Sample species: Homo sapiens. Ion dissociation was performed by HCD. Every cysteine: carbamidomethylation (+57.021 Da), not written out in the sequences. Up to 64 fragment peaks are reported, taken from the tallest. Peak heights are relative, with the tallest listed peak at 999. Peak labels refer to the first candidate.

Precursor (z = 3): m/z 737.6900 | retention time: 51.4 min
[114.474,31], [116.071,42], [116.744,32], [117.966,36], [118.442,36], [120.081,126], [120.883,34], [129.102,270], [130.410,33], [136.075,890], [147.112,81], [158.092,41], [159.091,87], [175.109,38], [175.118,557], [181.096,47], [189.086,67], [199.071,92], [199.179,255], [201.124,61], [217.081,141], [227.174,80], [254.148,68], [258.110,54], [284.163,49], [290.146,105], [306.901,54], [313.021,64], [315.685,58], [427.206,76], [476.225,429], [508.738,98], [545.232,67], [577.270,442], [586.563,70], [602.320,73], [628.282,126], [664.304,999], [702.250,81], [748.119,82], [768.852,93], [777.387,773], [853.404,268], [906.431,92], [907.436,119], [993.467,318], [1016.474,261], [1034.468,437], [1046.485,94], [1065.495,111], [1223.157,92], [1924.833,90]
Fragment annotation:
y2	175.109
y4	476.225
y5	577.270
y6	664.304
y7	777.387
y8	906.431
y9	993.467
b2	227.174
b10	1034.468
y10-H2O	1046.485
b9-H2O	853.404
b10-H2O	1016.474
a2	199.179
int. IS	201.124
int. QE	258.110
immonium Y	136.075
immonium W	159.091
Rank 1: ILGQEGDASYLASEISTWDGV
Match probability: 90%
PTMs: none
Chemical formula: C97H147N23O36
Error: +4.6 ppm
Source protein: Interleukin enhancer-binding factor 2 (ILF2, Q12905)
Order not shown by the fragments: G3-Y10, L11-A12, W18-D19, G20-V21